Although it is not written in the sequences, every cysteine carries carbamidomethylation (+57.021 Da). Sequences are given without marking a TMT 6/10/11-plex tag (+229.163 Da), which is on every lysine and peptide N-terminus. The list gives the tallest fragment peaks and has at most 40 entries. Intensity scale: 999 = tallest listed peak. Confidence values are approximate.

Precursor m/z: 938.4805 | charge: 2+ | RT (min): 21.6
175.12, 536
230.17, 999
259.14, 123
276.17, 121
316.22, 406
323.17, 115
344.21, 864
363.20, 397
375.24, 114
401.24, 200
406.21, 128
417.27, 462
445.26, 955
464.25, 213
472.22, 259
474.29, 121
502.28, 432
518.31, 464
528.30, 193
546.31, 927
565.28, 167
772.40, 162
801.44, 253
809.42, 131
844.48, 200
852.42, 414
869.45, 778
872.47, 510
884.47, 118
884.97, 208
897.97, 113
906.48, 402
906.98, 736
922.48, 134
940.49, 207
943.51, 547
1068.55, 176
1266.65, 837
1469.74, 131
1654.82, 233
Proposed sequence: NTTPTGAAPPAGM[+15.9949]TSTR
ID confidence: 99%
Not ruled out: none
PTMs: oxidation on M13; Calculated mass: 1874.9359 Da; Precursor error: +5.6 ppm; Intensity explained: 80%; Neutral mass: 1874.946 Da; Order taken from the database: P4-G6, P9-M13
Marked peaks: y1 175.12, whole tag 230.17, y2-NH3 259.14, y2 276.17, a1 316.22, int. PPAG 323.17, b1 344.21, y3 363.20, a2 417.27, b2 445.26, y4 464.25, a3 518.31, b3-H2O 528.30, b3 546.31, y8-CH4SO 772.40, b6 801.44, a7 844.48, y9-CH4SO 869.45, b7 872.47, precursor-CH4SO++ 906.48, precursor-CH4SO++ iso1 906.98, y10-CH4SO 940.49, b8 943.51, y12-CH4SO 1068.55, y14-CH4SO 1266.65

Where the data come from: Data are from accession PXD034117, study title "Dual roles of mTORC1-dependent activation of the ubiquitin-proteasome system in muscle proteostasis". Derived from Mus musculus. The sample: material: skeletal muscle. Digestion was done with trypsin. Spectra were acquired on Q Exactive HF.